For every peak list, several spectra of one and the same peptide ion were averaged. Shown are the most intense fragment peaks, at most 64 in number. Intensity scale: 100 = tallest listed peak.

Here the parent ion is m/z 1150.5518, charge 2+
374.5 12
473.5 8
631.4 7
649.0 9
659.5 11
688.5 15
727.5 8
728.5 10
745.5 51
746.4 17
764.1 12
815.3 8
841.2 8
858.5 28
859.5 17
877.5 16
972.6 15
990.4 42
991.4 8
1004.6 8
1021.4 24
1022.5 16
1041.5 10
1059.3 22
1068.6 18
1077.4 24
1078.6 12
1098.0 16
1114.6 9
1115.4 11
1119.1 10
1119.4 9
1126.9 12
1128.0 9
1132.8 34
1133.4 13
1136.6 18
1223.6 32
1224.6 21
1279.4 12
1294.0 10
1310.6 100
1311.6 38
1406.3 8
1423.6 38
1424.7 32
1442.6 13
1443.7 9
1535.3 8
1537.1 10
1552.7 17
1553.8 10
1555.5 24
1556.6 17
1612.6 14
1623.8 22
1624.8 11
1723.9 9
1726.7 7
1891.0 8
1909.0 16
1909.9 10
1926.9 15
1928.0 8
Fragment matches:
688.5  y6
745.5  y7
858.5  y8
1021.4  y9
1136.6  y10
1223.6  y11
1310.6  y12
1423.6  y13
1552.7  y14
1623.8  y15
990.4  b9
1077.4  b10
1279.4  b12
1442.6  b13
1555.5  b14
1612.6  b15
1726.7  b16
1926.9  b18
727.5  y7-H2O
1004.6  y9-NH3
1098.0  y20-H2O^2
746.4  y7+i
859.5  y8+i
991.4  b9+i
1022.5  y9+i
1078.6  b10+i
1224.6  y11+i
1311.6  y12+i
1424.7  y13+i
1443.7  b13+i
1553.8  y14+i
1556.6  b14+i
1624.8  y15+i
1928.0  b18+i
Shortlist:
#1 SM[Oxidation]LDDVAELSSDYLGNTVVQK: very strong, 99%
Formula: C97H158N24O38S
Intensity explained: 68%
Backbone bonds with an ion: 12 of 20
Taxon: Schizosaccharomyces pombe

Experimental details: Origin (species): Schizosaccharomyces pombe. Tandem mass spectra were obtained by CID. Fragments were measured at unit resolution, so match them within 0.5 m/z.